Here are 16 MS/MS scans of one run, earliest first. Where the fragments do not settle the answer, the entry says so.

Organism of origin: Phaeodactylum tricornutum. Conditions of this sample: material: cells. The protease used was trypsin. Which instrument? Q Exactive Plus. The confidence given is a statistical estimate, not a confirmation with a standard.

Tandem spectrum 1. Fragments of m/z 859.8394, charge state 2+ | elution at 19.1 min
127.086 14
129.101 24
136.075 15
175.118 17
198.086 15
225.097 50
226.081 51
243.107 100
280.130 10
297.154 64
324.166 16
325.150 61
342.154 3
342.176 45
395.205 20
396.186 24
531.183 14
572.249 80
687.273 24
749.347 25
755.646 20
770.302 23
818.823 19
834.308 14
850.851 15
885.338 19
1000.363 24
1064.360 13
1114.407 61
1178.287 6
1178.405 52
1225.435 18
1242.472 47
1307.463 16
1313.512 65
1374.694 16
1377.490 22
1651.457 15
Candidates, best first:
1) QNVAQNDDM(ox)DYM(diox)AR	probable
Modified residues: oxidation on M9 and dioxidation on M12
Formula: C66H103N21O29S2
Error: -1.7 ppm
Bond coverage: 8 of 13
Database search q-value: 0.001
Explained peaks:
mz,ion
136.08,immonium Y
175.12,y1
225.10,b2-H2O
226.08,b2-NH3
243.11,b2
324.17,b3-H2O
325.15,b3-NH3
342.18,b3
395.21,b4-H2O
396.19,b4-NH3
572.25,y4
687.27,y5
834.31,y6
885.34,y7-CH4SO
1000.36,y8-CH4SO
1064.36,y8
1114.41,y9-CH4SO
1178.41,y9
1377.49,y11

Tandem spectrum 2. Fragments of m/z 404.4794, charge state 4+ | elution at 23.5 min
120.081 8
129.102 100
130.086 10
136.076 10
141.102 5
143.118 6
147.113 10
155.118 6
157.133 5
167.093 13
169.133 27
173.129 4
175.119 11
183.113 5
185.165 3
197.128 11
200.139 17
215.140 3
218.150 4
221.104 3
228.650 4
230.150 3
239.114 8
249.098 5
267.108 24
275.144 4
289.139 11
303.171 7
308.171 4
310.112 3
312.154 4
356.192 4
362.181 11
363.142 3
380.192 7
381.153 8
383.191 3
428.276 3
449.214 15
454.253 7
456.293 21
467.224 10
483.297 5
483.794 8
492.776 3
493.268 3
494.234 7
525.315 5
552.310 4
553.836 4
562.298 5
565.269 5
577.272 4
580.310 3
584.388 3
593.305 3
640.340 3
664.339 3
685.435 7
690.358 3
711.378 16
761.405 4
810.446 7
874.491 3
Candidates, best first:
1) HELSLKPVADH(cam)LAK	likely
Explained peaks:
mz,ion
129.10,y1-H2O
130.09,y1-NH3
147.11,y1
200.14,y2-H2O
218.15,y2
239.11,a2
249.10,b2-H2O
267.11,b2
303.17,y8³⁺
356.19,y6²⁺
362.18,b3-H2O
380.19,b3
381.15,ADH(cam) internal
383.19,PVAD internal
449.21,b4-H2O
454.25,y8²⁺
467.22,b4
494.23,ADH(cam)L internal
525.32,y4
552.31,a5
562.30,b5-H2O
577.27,PVADH(cam) internal
580.31,b5
640.34,y5
690.36,PVADH(cam)L internal
711.38,y6
810.45,y7

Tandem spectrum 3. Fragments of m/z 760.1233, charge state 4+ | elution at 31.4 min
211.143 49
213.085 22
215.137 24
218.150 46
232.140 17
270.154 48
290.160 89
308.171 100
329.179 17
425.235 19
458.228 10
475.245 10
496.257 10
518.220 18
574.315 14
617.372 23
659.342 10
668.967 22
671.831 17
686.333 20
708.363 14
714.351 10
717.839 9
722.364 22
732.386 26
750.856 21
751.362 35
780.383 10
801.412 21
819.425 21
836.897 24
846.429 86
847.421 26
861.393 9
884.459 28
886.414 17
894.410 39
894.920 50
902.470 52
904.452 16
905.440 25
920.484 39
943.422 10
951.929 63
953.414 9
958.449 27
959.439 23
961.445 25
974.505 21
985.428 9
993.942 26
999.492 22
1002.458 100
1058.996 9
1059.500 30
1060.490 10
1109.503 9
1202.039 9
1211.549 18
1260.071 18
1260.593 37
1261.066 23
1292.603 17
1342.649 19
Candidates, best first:
1) GIHPIVDSTLTDDNDC(cam)KRPEQAVQEAK isolated at M+1	confident
Modified residues: carbamidomethylation on C16
Formula: C126H206N38O47S
Bond coverage: 16 of 26
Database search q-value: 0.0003
Taxon: Phaeodactylum tricornutum
Explained peaks:
mz,ion
211.14,PI internal
215.14,TL internal
218.15,y2
290.16,b3-H2O
308.17,b3
329.18,y3-H2O
425.24,PIVD internal
458.23,y4-NH3
475.25,y4
574.32,y5
617.37,b6
722.36,y12²⁺
732.39,b7
801.41,b8-H2O
819.43,b8
836.90,y14²⁺
884.46,y8-H2O
894.41,y15²⁺
894.92,y15²⁺ iso1
902.47,y8
920.48,b9
943.42,y16-NH3²⁺
951.93,y16²⁺
993.94,y17-NH3²⁺
999.49,y9
1002.46,y17²⁺
1059.00,y18²⁺
1059.50,b19-NH3²⁺
1109.50,y19²⁺
1202.04,y21-NH3²⁺
1260.07,y22²⁺

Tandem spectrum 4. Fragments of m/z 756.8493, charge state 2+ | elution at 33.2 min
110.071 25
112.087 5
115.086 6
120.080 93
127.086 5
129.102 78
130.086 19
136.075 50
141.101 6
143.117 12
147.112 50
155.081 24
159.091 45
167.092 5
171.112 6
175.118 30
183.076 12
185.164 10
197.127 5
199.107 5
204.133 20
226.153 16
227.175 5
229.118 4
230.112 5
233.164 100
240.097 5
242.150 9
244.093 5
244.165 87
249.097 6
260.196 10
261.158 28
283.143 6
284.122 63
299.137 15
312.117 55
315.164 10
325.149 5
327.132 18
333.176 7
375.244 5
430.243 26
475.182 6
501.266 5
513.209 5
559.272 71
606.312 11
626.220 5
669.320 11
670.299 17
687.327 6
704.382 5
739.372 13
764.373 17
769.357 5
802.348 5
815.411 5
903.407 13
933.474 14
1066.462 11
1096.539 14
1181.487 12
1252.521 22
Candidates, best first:
1) FIADYTDQPEE(cam)K	likely
Explained peaks:
mz,ion
120.08,immonium F
129.10,y1-H2O
130.09,y1-NH3
136.08,immonium Y
147.11,y1
233.16,a2
244.09,DQ internal
261.16,b2
315.16,y2-H2O
333.18,y2
559.27,y4
669.32,y5-H2O
670.30,y5-NH3
687.33,y5
802.35,y6
903.41,y7
1066.46,y8
1181.49,y9
1252.52,y10

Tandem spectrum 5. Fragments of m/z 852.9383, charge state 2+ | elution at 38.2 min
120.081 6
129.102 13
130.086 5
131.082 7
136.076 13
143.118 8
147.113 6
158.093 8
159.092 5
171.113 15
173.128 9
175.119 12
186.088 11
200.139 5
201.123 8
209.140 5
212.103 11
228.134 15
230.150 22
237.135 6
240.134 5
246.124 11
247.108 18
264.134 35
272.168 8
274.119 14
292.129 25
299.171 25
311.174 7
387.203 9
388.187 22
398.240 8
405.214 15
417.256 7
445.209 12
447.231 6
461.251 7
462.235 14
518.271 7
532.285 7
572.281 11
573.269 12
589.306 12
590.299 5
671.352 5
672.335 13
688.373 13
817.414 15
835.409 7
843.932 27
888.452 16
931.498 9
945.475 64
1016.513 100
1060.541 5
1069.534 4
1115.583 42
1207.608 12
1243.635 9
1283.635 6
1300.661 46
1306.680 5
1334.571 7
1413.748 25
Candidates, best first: no confident match

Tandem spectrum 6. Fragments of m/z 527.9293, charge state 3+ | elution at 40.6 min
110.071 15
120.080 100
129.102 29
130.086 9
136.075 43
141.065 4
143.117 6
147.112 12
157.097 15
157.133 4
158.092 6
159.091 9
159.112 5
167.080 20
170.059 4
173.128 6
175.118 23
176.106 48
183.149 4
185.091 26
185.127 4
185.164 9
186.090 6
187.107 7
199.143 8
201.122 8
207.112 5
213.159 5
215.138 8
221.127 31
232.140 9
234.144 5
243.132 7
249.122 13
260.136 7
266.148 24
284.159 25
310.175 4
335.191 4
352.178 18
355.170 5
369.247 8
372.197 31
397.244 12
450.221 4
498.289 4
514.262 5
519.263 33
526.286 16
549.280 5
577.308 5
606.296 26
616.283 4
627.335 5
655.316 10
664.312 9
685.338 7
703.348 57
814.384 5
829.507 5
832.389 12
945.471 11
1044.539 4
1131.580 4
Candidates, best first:
1) LHAEGFYVDVDTSK isolated at M+1	probable
Modified residues: none
Formula: C71H105N17O24
Bond coverage: 7 of 13
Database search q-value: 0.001
Taxon: Phaeodactylum tricornutum
Explained peaks:
mz,ion
110.07,immonium H
120.08,immonium F
129.10,y1-H2O
130.09,y1-NH3
136.08,immonium Y
147.11,y1
234.14,y2
335.19,y3
450.22,y4
549.28,y5
655.32,b6
664.31,y6

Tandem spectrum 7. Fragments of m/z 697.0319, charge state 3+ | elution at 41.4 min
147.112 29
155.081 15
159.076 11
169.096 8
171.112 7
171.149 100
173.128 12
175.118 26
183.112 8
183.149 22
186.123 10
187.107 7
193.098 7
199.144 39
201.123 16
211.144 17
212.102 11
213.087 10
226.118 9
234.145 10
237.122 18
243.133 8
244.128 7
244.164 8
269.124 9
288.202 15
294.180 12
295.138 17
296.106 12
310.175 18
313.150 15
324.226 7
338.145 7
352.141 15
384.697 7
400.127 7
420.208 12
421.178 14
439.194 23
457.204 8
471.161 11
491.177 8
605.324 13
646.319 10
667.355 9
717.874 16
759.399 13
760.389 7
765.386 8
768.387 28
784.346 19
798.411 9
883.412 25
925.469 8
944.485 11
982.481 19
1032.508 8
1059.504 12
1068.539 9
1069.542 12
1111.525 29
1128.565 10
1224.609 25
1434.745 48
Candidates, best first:
1) VVSGPGGTPIIEVDYK(cam)GESK	possible
2) VVSGPGGTPIIEVDYKGE(cam)SK	unlikely
Localization is not certain.
Explained peaks under the best match:
mz,ion
147.11,y1
155.08,GP internal
159.08,GT internal
169.10,VS-H2O internal
171.15,a2
183.15,PI-CO internal
187.11,VS internal
199.14,b2
211.14,PI internal
212.10,GPG internal
226.12,VSG-H2O internal
234.15,y2
243.13,IE internal
244.13,VSG internal
269.12,GPGG internal
313.15,PGGT internal
324.23,PII internal
384.70,y6²⁺
420.21,y4
605.32,y5
717.87,y12²⁺
759.40,y13-H2O²⁺
768.39,y6
883.41,y7
982.48,y8
1111.53,y9
1224.61,y10
1434.75,y12

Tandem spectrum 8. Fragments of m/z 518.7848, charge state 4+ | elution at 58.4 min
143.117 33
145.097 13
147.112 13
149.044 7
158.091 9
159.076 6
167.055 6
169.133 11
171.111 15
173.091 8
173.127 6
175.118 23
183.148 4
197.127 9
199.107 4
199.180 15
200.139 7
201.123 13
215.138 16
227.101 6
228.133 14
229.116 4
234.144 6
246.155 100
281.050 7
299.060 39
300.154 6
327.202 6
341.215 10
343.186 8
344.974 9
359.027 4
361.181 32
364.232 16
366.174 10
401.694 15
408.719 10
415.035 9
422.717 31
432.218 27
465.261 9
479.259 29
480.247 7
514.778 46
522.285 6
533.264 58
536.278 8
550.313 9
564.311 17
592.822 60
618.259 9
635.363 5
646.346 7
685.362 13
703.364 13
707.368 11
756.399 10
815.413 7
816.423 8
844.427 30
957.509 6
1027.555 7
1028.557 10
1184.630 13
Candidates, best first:
1) LLHIDDHIAVGIAGLTADAR isolated at M+1	probable
Modified residues: none
Formula: C91H151N27O28
Bond coverage: 14 of 19
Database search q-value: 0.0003
Taxon: Phaeodactylum tricornutum
Explained peaks:
mz,ion
143.12,AV-CO internal
145.10,TA-CO internal
158.09,y1-NH3
171.11,AV internal
173.09,TA internal
175.12,y1
197.13,LT-H2O internal
199.18,a2
201.12,ID-CO internal
215.14,LT internal
228.13,AVG internal
229.12,ID internal
246.16,y2
341.22,IAVG internal
343.19,y7-H2O²⁺
361.18,y3
364.23,b3
366.17,HID internal
422.72,b7²⁺
432.22,y4
479.26,b8²⁺
514.78,b9²⁺
533.26,y5
564.31,b10²⁺
592.82,b11²⁺
646.35,y6
685.36,y7-H2O
703.36,y7
707.37,b6
756.40,y8-H2O
844.43,b7
957.51,b8
1184.63,b11

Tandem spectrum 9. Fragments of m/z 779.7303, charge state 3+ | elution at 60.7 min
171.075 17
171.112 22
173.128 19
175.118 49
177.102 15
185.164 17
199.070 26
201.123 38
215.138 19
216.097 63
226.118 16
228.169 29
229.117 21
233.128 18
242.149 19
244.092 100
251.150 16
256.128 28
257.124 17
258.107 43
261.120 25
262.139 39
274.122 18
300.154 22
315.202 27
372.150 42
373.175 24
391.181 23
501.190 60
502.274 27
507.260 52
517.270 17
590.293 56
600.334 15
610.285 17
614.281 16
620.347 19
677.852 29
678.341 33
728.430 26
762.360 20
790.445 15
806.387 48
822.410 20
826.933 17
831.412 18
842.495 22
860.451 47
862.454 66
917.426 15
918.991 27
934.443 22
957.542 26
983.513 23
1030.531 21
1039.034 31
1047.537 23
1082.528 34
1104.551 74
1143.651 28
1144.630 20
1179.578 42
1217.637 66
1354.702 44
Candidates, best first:
1) (cam)-ADQEIANALHLGLQGASSIEDK	possible
2) AD(cam)QEIANALHLGLQGASSIEDK	unlikely
Localization is not certain.
Explained peaks under the best match:
mz,ion
171.11,LG internal
173.13,SI-CO internal
201.12,SI internal
216.10,a2
242.15,LQ internal
244.09,b2
251.15,LH internal
257.12,ANA internal
258.11,QE internal
262.14,y2
372.15,b3
373.18,y3-H2O
391.18,y3
501.19,b4
614.28,b5
677.85,y13²⁺
806.39,y8
826.93,y16²⁺
862.45,y17²⁺
917.43,y9-NH3
918.99,y18²⁺
934.44,y9
983.51,y19²⁺
1039.03,y20-NH3²⁺
1047.54,y10
1104.55,y11
1217.64,y12
1354.70,y13

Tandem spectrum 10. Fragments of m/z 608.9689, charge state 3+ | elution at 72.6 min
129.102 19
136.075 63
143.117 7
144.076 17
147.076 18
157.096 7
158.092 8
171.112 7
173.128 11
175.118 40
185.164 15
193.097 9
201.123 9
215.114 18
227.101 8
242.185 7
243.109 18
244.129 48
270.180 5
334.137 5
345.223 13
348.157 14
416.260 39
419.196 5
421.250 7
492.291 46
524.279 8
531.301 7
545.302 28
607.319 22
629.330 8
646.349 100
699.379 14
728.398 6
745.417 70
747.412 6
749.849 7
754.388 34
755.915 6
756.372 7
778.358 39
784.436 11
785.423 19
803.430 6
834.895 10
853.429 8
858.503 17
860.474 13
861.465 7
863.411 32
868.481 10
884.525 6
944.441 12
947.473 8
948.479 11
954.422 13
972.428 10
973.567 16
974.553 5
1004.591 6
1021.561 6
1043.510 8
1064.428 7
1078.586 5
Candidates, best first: no confident match

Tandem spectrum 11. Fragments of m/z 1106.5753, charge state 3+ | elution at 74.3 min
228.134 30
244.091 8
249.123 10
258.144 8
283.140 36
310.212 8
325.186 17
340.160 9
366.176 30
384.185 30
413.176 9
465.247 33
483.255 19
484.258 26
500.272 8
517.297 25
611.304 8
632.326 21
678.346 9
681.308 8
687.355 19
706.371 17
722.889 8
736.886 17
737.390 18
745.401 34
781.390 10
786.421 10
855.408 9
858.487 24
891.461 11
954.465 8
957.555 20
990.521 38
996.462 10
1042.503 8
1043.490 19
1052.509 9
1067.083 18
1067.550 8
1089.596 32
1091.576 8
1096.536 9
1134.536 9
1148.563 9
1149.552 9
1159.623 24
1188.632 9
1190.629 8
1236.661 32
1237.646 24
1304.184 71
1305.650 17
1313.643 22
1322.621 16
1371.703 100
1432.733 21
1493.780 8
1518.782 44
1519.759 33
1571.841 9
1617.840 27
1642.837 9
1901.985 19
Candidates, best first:
1) LNPQGTVPVLVC(cam)HGGAVVFPDSDVILDQIEK isolated at M+1	likely
2) LNPQ(deam)GTVPVLVC(cam)HGGAVVFPDSDVILDQIEK	unlikely
Either deamidation, or the instrument picked a heavier isotope.
Taxon: Phaeodactylum tricornutum
Explained peaks under the best match:
mz,ion
228.13,b2
244.09,DQ internal
258.14,y2-H2O
283.14,PQG internal
310.21,PVL internal
325.19,b3
340.16,NPQ internal
384.19,PQGT internal
483.26,PQGTV internal
500.27,y4-NH3
517.30,y4
611.30,b6
632.33,y5
706.37,PVLVC(cam)H internal
736.89,b14²⁺
737.39,b14²⁺ iso1
745.40,y6
858.49,y7
891.46,b18-NH3²⁺
957.56,y8
1159.62,y10
1304.18,y24²⁺
1371.70,y12
1432.73,y27²⁺
1518.78,y13
1617.84,y14
1901.99,y18

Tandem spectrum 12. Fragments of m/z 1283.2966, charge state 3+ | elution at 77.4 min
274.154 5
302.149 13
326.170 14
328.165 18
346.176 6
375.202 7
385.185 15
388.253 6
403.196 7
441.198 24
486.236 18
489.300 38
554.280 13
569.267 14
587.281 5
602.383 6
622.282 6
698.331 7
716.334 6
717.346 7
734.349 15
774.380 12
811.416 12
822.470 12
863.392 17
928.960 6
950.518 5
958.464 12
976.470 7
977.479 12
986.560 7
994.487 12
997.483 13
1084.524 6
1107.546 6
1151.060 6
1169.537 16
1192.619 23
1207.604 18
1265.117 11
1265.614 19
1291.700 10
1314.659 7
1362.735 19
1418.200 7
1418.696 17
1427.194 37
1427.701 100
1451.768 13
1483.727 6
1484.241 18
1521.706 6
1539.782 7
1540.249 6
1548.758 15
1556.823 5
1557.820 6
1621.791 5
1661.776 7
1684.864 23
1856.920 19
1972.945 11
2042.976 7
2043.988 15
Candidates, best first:
1) TTGPFTFELPEVDLSGIADGDGAGHAVNQQGYITQIK isolated at M+1	probable
Modified residues: none
Formula: C170H260N44O58
Bond coverage: 15 of 36
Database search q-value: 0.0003
Taxon: Phaeodactylum tricornutum
Explained peaks:
mz,ion
302.15,GPF internal
326.17,PEV internal
328.17,PFT-H2O internal
346.18,PFT internal
388.25,y3
403.20,TGPF internal
441.20,PEVD internal
486.24,b5-H2O
489.30,y4
554.28,PEVDL internal
587.28,b6-H2O
602.38,y5
622.28,PFTFE internal
734.35,b7-H2O
822.47,y7
863.39,b8-H2O
928.96,y18²⁺
950.52,y8
976.47,b9-H2O
977.48,y19-H2O²⁺
994.49,b9
1192.62,y10
1291.70,y11
1362.74,y12
1418.20,y28-H2O²⁺
1418.70,y28-NH3²⁺
1427.19,y28²⁺
1427.70,y28²⁺ iso1
1483.73,y29²⁺
1484.24,y29²⁺ iso1
1539.78,y14-NH3
1556.82,y14
1557.82,y14 iso1
1621.79,y31²⁺
1684.86,y16
1856.92,y18
1972.95,b19-H2O
2042.98,y20
2043.99,y20 iso1

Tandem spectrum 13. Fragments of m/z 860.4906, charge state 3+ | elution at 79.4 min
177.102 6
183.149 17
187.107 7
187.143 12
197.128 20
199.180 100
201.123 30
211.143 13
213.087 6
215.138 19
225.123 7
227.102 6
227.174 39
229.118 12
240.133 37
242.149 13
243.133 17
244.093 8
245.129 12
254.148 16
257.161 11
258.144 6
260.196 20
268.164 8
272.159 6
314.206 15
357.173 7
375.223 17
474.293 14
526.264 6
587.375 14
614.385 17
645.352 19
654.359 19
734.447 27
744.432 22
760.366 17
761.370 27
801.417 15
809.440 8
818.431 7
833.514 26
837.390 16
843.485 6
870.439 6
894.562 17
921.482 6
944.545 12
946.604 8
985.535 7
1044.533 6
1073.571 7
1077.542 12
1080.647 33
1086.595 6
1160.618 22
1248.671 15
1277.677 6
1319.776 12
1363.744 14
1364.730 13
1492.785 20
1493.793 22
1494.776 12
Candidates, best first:
1) SLLLKPELWPAAVSETVVEQLQK isolated at M+1	confident
Modified residues: none
Formula: C119H196N28O35
Bond coverage: 11 of 22
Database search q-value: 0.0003
Taxon: Phaeodactylum tricornutum
Explained peaks:
mz,ion
201.12,b2
240.13,PAA internal
242.15,AAV internal
257.16,y2-H2O
258.14,y2-NH3
314.21,b3
357.17,VEQ internal
526.26,PELW internal
645.35,y5
744.43,y6
809.44,b15-NH3²⁺
843.49,y7
894.56,b8
944.55,y8
1073.57,y9
1080.65,b9
1160.62,y10
1319.78,b12

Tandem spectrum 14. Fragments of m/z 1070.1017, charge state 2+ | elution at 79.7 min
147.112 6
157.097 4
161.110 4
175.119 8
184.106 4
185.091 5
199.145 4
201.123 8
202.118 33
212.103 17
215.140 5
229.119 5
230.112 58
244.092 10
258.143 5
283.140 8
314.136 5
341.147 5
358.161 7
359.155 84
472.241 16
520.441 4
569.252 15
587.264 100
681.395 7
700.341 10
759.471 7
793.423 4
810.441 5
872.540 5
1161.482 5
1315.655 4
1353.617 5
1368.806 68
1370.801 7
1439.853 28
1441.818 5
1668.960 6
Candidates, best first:
1) (cam)-TAELDIAPNATLLAETVVLK	possible
Explained peaks:
mz,ion
147.11,y1
199.15,VV internal
201.12,TV internal
202.12,a2
212.10,b2-H2O
215.14,TL internal
229.12,LD internal
230.11,b2
283.14,APN internal
341.15,b3-H2O
358.16,ELD internal
359.16,b3
472.24,b4
569.25,b5-H2O
587.26,b5
700.34,b6
759.47,y7
872.54,y8
1368.81,y13
1439.85,y14

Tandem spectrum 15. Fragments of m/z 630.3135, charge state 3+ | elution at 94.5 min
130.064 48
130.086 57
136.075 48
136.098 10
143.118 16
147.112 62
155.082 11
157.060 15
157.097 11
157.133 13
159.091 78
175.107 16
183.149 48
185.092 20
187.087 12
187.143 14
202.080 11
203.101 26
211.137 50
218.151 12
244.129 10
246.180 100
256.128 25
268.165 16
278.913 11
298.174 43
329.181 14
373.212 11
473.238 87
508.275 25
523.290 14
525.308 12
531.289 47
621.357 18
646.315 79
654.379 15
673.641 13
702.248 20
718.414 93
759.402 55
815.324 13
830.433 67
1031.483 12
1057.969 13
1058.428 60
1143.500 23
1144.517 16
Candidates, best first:
1) NSYWELWGLPLFDVK, carrying a sodium ion in place of a proton (+21.982 Da) at an undetermined site	probable
Taxon: Phaeodactylum tricornutum
Explained peaks:
mz,ion
130.09,y1-NH3
136.08,immonium Y
147.11,y1
159.09,immonium W
202.08,b2
246.18,y2
268.17,GLP internal
473.24,PLFD internal
508.28,y4
621.36,y5
702.25,b5
718.41,y6
815.32,b6
1058.43,b8

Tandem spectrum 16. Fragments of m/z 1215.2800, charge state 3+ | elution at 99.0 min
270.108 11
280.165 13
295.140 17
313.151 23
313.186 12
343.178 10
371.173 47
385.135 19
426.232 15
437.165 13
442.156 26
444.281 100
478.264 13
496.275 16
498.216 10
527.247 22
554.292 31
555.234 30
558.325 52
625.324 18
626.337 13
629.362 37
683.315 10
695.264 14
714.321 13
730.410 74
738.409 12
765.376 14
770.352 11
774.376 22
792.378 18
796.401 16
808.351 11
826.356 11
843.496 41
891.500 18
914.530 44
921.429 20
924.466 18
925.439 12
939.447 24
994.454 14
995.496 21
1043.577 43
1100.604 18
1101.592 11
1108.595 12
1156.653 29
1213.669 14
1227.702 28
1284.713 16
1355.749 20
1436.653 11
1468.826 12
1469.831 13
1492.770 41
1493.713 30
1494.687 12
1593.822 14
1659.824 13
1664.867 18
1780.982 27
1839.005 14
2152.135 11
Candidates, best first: no peptide assigned